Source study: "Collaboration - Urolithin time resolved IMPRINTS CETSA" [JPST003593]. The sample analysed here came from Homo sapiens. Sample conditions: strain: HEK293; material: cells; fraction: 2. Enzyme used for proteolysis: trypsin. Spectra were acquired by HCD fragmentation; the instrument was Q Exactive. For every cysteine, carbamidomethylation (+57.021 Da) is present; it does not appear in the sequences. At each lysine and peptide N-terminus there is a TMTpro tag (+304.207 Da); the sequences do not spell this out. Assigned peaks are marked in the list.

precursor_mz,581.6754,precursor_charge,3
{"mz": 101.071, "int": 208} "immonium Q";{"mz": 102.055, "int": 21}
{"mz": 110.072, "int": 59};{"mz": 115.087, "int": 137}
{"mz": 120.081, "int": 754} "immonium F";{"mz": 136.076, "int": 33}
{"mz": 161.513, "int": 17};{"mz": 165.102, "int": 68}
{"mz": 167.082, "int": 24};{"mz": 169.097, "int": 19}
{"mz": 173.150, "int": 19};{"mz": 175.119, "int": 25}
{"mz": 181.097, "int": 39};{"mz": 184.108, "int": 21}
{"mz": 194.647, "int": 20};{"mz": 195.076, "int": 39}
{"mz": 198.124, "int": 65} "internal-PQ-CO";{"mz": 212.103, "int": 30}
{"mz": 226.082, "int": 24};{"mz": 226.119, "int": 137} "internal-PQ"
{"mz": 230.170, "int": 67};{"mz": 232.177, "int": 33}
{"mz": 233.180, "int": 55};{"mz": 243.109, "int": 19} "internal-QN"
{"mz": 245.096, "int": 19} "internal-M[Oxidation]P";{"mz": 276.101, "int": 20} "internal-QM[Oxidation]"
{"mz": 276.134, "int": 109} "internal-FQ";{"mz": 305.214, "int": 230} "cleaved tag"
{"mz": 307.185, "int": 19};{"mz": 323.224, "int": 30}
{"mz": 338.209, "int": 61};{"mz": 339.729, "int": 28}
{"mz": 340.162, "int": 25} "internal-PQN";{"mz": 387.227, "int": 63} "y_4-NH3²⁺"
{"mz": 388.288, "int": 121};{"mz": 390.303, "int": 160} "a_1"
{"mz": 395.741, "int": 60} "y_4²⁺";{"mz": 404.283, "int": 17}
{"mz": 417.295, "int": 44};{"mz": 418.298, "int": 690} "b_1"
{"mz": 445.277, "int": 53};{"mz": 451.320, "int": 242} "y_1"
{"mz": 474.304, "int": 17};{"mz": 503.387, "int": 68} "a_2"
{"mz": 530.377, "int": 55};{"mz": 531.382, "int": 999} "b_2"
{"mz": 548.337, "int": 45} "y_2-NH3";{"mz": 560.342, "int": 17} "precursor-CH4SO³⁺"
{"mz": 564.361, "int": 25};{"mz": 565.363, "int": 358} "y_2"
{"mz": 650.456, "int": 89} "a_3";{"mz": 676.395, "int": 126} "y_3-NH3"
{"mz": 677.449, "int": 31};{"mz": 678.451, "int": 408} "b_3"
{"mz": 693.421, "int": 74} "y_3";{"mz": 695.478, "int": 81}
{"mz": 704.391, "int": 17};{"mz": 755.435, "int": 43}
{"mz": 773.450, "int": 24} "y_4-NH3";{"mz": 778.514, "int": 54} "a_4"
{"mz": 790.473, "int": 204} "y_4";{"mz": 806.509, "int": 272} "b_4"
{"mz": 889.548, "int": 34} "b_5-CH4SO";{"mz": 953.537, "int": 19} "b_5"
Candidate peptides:
1) LIFQM[Oxidation]PQNK | 0.99
Modified residues: oxidation on M5; Monoisotopic mass: 1742.0046 Da; Precursor mass error: -0.1 ppm; Explained intensity: 80%; Backbone bonds with an ion: 8 of 8; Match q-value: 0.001; Neutral mass: 1742.004 Da